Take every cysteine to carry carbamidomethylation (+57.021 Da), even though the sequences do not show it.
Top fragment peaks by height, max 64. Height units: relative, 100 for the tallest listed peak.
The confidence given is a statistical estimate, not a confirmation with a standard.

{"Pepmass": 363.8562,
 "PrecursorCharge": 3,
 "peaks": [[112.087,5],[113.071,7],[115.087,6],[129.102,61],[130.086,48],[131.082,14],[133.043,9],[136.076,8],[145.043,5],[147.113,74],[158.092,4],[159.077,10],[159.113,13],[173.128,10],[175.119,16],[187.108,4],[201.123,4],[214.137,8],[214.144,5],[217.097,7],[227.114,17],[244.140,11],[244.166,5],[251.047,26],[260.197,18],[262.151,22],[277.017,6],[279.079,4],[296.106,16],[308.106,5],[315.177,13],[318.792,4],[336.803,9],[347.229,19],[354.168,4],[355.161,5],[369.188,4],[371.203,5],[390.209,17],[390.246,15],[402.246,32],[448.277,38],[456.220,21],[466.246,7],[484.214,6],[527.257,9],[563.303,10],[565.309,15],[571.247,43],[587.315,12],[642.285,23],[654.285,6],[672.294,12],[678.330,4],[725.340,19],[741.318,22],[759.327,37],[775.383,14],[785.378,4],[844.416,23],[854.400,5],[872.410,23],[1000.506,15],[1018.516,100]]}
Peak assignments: 147.113 y1 +K, 260.197 y2 +I, 347.229 y3 +S, 448.277 y4 +T, 563.303 y5 +D, 678.330 y6 +D, 775.383 y7 +P, 466.246 y8^2+ +R, 1018.516 y9 +S, 159.077 b2 +AS, 315.177 b3 +R, 158.092 b3^2+, 527.257 b5 +PD, 642.285 b6 +D, 129.102 y1-18, 130.086 y1-17, 1000.506 y9-18, 131.082 a2, 173.128 int(SI-28), 201.123 int(SI), 244.140 int(SR), 369.188 int(RPD), 456.220 int(SRPD), 484.214 int(RPDD), 112.087 imm R-17
Proposed peptides:
1. ASRPDDTSIK (confidence 99%)
Monoisotopic mass: 1088.5462 Da; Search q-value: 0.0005; Source protein: Uncharacterized protein LOC104216841 isoform X1 (LOC104216841, A0A1U7VTN0); Measured neutral mass: 1088.547 Da; Stretches of unproven order: none

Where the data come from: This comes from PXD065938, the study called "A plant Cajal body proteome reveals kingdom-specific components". Sampled organism(s): Nicotiana benthamiana. Experimental condition: material: leaf; extract: streptavidin-enriched biotinylated proteins; treatment: biotin labelling; method: Q Exactive HF, top7; pooled peak list. For digestion, trypsin was used. Charge deconvolution was applied to those fragments whose charge was readable.